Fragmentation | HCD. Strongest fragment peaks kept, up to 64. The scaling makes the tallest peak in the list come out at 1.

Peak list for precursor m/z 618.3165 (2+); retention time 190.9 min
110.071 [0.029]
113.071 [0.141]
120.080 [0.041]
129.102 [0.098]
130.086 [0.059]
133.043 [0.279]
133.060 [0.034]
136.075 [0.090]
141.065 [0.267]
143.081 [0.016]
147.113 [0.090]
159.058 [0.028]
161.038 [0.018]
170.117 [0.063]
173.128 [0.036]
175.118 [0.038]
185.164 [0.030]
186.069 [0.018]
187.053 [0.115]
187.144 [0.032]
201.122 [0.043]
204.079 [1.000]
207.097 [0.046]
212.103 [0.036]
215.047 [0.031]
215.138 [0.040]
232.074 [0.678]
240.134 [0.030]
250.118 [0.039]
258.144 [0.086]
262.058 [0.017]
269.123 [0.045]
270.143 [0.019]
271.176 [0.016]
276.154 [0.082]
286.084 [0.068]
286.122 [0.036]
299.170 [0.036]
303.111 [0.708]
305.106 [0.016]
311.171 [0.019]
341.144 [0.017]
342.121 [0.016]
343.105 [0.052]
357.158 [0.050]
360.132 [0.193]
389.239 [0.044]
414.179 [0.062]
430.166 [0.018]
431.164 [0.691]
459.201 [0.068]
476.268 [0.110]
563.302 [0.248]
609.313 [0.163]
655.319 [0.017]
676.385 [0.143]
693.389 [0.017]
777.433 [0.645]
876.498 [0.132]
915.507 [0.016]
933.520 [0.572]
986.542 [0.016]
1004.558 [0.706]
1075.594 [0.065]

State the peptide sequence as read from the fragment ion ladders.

The precursor sits at m/z 618.3165 with charge 2+, so the neutral mass is 1234.618 Da.

y ladder, read from the C-terminal end, beginning with water plus a proton (19.018):
y1 147.113: +128.095 = K
y2 276.154: +129.041 = E
y3 389.239: +113.085 = L/I
y4 476.268: +87.029 = S
y5 563.302: +87.034 = S
y6 676.385: +113.083 = L/I
y7 777.433: +101.048 = T
y8 876.498: +99.065 = V
y9 933.520: +57.022 = G
y10 1004.558: +71.038 = A
y11 1075.594: +71.036 = A
Step from the last y ion to MH+: 160.03 = C(+57.02)

Series: b; read from: N-terminus; start: a proton (1.007):
b2 232.074: +231.067 = a gap that may be A + C(+57.02) (this step gives no order)
b3 303.111: +71.037 = A
b4 360.132: +57.021 = G
b5 459.201: +99.069 = V

The match is C[+57.0215]AAGVTISSIEK (calculated mass 1234.623 Da). The mass differences alone cannot distinguish L from I.

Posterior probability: 0.99
Annotated peaks: 147.113 -> y1 +K | 276.154 -> y2 +E | 389.239 -> y3 +I | 476.268 -> y4 +S | 563.302 -> y5 +S | 676.385 -> y6 +I | 777.433 -> y7 +T | 876.498 -> y8 +V | 933.520 -> y9 +G | 1004.558 -> y10 +A | 1075.594 -> y11 +A | 232.074 -> b2 +C[+57.0215]A | 303.111 -> b3 +A | 360.132 -> b4 +G | 459.201 -> b5 +V | 129.102 -> y1-H2O | 130.086 -> y1-NH3 | 258.144 -> y2-H2O | 915.507 -> y9-H2O | 986.542 -> y10-H2O | 342.121 -> b4-H2O | 655.319 -> b7-H2O | 133.043 -> a1 | 204.079 -> a2 | 609.313 -> parent-H2O^2 | 143.081 -> AA internal | 173.128 -> VT-CO internal | 187.144 -> TI-CO internal | 201.122 -> VT internal | 215.138 -> TI internal | 299.170 -> AAGV internal